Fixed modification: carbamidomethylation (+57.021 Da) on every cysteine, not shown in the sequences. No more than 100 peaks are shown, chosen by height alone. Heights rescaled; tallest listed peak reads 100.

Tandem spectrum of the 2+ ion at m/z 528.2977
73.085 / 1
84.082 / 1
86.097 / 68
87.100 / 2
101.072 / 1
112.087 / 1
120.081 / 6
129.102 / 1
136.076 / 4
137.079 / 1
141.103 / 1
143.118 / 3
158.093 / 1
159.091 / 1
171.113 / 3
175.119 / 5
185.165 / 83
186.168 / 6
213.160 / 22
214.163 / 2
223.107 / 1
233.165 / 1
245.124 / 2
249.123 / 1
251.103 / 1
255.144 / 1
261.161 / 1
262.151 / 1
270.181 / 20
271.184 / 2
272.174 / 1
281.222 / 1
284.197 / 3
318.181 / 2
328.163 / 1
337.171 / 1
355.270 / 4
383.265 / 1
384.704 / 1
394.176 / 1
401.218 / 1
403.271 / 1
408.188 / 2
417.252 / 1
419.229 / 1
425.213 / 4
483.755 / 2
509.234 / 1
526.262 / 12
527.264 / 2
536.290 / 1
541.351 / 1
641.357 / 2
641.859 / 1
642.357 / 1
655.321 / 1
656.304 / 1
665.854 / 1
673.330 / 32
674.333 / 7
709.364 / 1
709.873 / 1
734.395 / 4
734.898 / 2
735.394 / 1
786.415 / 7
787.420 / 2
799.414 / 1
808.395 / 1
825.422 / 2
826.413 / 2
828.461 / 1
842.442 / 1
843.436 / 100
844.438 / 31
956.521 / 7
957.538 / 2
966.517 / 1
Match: VIGLFTYSR, 99%
Modified residues: none | Molecular formula: C50H78N12O13 | Monoisotopic mass: 1054.5811 Da | Share of listed intensity explained: 94% | Backbone bonds with an ion: 8 of 8 | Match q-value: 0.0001 | Neutral mass: 1054.581 Da | Order not shown by the fragments: none
Peak labels: 175.119 y1, 262.151 y2, 425.213 y3, 526.262 y4, 673.330 y5, 337.171 y5++, 786.415 y6, 843.436 y7, 956.521 y8, 213.160 b2, 270.181 b3, 383.265 b4, 158.093 y1-NH3, 245.124 y2-NH3, 408.188 y3-NH3, 509.234 y4-NH3, 655.321 y5-H2O, 656.304 y5-NH3, 328.163 y5-H2O++, 384.704 y6-H2O++, 825.422 y7-H2O, 826.413 y7-NH3, 185.165 a2, 355.270 a4, 143.118 internal-IG-CO, 171.113 internal-IG, 223.107 internal-YS-CO, 233.165 internal-LF-CO, 249.123 internal-FT, 251.103 internal-YS, 261.161 internal-LF, 284.197 internal-IGL, 318.181 internal-GLF, 419.229 internal-GLFT, 86.097 imm L/I, 112.087 imm R-NH3, 120.081 imm F, 136.076 imm Y, 87.100 imm L/I M+1, 137.079 imm Y M+1, 186.168 a2 M+1, 214.163 b2 M+1, 271.184 b3 M+1, 527.264 y4 M+1, 674.333 y5 M+1, 787.420 y6 M+1, 844.438 y7 M+1

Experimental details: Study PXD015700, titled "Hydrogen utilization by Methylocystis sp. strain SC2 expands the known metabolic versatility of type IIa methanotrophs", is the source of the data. The sample under study is from Methylocystis hydrogenophila. Sample details: strain: SC2; material: cells. The protein sample was treated with trypsin for digestion. Measured on Q Exactive.